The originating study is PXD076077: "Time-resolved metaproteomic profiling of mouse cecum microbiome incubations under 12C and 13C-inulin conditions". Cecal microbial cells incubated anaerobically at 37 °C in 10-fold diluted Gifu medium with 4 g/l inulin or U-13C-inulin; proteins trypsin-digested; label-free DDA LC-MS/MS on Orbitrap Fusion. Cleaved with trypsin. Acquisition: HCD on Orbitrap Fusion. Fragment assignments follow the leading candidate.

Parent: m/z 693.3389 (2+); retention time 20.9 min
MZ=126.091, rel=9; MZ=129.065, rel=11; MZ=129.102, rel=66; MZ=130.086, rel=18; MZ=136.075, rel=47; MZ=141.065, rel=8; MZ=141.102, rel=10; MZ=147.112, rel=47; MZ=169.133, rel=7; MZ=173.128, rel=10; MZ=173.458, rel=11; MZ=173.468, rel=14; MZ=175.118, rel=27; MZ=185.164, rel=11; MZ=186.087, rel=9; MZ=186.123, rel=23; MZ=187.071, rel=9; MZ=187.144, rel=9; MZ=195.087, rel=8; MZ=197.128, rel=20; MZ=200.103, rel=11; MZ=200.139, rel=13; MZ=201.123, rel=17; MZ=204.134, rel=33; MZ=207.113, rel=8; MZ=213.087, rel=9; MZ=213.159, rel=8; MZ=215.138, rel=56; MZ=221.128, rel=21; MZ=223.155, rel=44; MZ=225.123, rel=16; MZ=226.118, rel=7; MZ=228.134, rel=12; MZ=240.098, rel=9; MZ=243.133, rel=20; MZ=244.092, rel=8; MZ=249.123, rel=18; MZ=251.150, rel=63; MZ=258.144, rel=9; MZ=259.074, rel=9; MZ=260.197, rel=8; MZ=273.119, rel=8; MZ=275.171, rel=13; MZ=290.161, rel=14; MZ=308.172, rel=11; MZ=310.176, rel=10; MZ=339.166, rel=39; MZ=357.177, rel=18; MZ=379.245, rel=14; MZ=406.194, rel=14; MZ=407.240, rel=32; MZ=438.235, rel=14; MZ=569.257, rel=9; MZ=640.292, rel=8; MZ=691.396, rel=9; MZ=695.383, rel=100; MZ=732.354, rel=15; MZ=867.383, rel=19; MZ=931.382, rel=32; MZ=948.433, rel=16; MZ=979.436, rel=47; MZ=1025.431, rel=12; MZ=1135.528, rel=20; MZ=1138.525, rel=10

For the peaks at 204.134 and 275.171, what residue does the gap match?
That is a gap of 71.037, so it matches alanine (A) (residue mass 71.037).

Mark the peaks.
mz,ion
147.112,y(1)
204.134,y(2)
275.171,y(3)
438.235,y(4)
979.436,y(9)
1135.528,y(11)
251.150,b(2)
308.172,b(3)
407.240,b(4)
948.433,b(9)
129.102,y(1)-H2O
130.086,y(1)-NH3
186.123,y(2)-H2O
258.144,y(3)-NH3
290.161,b(3)-H2O
223.155,a(2)
379.245,a(4)
136.075,Y immonium

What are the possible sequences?
1. HLGVPGEEEYAGK	0.99

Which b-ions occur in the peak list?
b2, b3, b4 and b9.

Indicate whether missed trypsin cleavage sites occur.
None.

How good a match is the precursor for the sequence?
The theoretical m/z is 693.3384, which gives an error of +0.7 ppm.

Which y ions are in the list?
y1, y2, y3, y4, y9 and y11.